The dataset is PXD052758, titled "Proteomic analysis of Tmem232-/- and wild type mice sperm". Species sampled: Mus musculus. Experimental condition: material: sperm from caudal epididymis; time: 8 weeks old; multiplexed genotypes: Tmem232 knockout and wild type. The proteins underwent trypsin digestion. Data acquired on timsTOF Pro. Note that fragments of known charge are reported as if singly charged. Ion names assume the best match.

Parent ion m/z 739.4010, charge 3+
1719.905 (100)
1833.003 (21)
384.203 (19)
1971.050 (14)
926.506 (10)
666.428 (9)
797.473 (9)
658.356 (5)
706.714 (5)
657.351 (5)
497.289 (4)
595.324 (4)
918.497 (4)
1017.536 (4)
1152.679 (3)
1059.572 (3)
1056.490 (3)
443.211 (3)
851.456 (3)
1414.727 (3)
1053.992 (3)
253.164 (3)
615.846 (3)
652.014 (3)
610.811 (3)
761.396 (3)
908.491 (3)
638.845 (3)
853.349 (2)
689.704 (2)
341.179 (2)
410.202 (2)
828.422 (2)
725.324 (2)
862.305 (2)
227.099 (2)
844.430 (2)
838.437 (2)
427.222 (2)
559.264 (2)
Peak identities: 666.428 y6 | 1059.572 y10 | 761.396 y14^2+ | 1719.905 y16 | 1833.003 y17 | 657.351 y18^3+ | 384.203 b3 | 497.289 b4 | 851.456 y16-18^2+ | 908.491 y17-17^2+
Match: VFHLPTTTFIGGQEPALPLR plus a sodium ion in place of a proton (+21.982 Da), site not determined
Assignment confidence: tentative